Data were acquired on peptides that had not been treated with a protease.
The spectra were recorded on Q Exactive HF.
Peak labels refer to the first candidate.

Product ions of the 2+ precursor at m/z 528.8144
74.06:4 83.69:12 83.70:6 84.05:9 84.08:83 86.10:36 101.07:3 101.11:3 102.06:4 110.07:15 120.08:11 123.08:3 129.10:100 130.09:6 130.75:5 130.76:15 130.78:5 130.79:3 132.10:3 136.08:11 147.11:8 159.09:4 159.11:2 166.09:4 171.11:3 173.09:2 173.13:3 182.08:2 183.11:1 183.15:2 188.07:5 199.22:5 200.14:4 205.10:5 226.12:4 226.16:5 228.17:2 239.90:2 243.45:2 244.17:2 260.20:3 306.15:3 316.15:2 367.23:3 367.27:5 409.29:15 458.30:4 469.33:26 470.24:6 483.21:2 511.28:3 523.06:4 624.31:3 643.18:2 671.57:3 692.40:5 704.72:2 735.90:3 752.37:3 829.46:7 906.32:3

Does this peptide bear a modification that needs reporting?
The answer is no.

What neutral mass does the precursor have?
Evaluating 2 × (m/z − 1.00728) gives 1055.614 Da.

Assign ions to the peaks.
147.11 y1, 260.20 y2, 458.30 y4, 692.40 y6, 829.46 y7, 228.17 b2, 129.10 y1-H2O, 130.09 y1-NH3, 101.11 a1, 74.06 T immonium, 84.08 K-NH3 immonium, 86.10 L/I immonium, 110.07 H immonium, 120.08 F immonium

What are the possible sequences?
KVHSFPTLK
Match probability: 99%
Lower-ranked matches: n/a

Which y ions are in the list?
y1, y2, y4, y6 and y7.